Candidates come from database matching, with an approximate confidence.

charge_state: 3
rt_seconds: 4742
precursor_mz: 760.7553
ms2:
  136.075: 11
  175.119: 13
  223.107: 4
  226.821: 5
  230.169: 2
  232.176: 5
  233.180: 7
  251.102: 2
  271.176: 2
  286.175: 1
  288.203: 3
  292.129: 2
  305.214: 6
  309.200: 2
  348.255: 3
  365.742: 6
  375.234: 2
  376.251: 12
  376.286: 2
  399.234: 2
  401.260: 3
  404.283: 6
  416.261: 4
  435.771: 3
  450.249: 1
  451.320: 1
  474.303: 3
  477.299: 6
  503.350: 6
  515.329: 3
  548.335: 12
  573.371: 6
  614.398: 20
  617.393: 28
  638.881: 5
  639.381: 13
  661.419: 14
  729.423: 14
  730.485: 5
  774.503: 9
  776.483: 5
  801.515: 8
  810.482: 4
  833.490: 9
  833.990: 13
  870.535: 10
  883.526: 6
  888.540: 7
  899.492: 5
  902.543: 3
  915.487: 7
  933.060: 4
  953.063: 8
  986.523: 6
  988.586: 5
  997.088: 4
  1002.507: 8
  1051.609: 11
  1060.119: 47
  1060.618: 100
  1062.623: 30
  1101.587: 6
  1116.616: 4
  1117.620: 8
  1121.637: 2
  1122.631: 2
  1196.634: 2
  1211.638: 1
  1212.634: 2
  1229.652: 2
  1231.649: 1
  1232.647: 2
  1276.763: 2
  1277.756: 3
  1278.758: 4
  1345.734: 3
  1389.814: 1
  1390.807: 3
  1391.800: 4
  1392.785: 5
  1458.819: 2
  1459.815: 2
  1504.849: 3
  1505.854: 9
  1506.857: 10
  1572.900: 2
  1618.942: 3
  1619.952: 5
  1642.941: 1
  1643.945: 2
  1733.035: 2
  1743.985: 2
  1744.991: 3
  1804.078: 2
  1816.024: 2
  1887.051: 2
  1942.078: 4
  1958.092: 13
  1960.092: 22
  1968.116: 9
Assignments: no assignments
Assignment: no confident match
Measured neutral mass: 2279.244 Da

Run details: Proteins were digested with trypsin. The measurements were made on Orbitrap Fusion Lumos.